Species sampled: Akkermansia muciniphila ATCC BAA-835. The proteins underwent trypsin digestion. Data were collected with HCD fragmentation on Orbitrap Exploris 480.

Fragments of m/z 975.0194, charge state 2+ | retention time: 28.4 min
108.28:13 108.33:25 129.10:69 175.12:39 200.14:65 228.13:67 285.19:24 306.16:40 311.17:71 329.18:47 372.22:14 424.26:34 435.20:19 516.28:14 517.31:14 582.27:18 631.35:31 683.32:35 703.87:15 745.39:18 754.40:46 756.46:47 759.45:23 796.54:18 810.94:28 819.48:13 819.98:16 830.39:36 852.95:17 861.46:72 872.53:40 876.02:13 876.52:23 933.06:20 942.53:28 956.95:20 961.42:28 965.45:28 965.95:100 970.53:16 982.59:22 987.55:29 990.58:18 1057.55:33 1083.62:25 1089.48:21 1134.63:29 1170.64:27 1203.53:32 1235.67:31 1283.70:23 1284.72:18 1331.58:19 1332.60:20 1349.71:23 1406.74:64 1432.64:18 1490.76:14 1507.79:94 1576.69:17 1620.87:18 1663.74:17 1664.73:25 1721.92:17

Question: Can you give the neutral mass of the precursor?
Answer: 1948.024 Da, which is the difference m/z − 1.00728 multiplied by 2.

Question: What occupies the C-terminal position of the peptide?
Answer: Arginine, R.

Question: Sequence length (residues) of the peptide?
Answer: It has 18 residues.

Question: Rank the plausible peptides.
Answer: {"NITITGNTFDLKNGTAIR": "fairly confident, 90%"}

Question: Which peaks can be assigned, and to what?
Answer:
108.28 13 unknown
108.33 25 unknown
129.10 69 unknown
175.12 39 y1
200.14 65 a2
228.13 67 b2
285.19 24 unknown
306.16 40 unknown
311.17 71 b3-H2O
329.18 47 b3
372.22 14 unknown
424.26 34 b4-H2O
435.20 19 unknown
516.28 14 unknown
517.31 14 y5
582.27 18 unknown
631.35 31 y6
683.32 35 unknown
703.87 15 y13²⁺
745.39 18 b14²⁺
754.40 46 y14²⁺
756.46 47 unknown
759.45 23 y7
796.54 18 unknown
810.94 28 y15²⁺
819.48 13 unknown
819.98 16 unknown
830.39 36 unknown
852.95 17 y16-NH3²⁺
861.46 72 y16²⁺
872.53 40 y8
876.02 13 unknown
876.52 23 unknown
933.06 20 unknown
942.53 28 unknown
956.95 20 unknown
961.42 28 unknown
965.45 28 unknown
965.95 100 unknown
970.53 16 y9-NH3
982.59 22 unknown
987.55 29 y9
990.58 18 unknown
1057.55 33 unknown
1083.62 25 unknown
1089.48 21 unknown
1134.63 29 y10
1170.64 27 unknown
1203.53 32 unknown
1235.67 31 y11
1283.70 23 unknown
1284.72 18 unknown
1331.58 19 unknown
1332.60 20 unknown
1349.71 23 y12
1406.74 64 y13
1432.64 18 unknown
1490.76 14 y14-NH3
1507.79 94 y14
1576.69 17 unknown
1620.87 18 y15
1663.74 17 unknown
1664.73 25 unknown
1721.92 17 y16
Likely also present: KGVSGSTQNQMFTFEMR [z=2] - b3 = 285.19, y2 = 306.16, b4 = 372.22, y3 = 435.20, b6 = 516.28, y5 = 683.32, y6 = 830.39, y7 = 961.42, y8 = 1089.48, y9 = 1203.53, y10 = 1331.58, y11 = 1432.64, y13 = 1576.69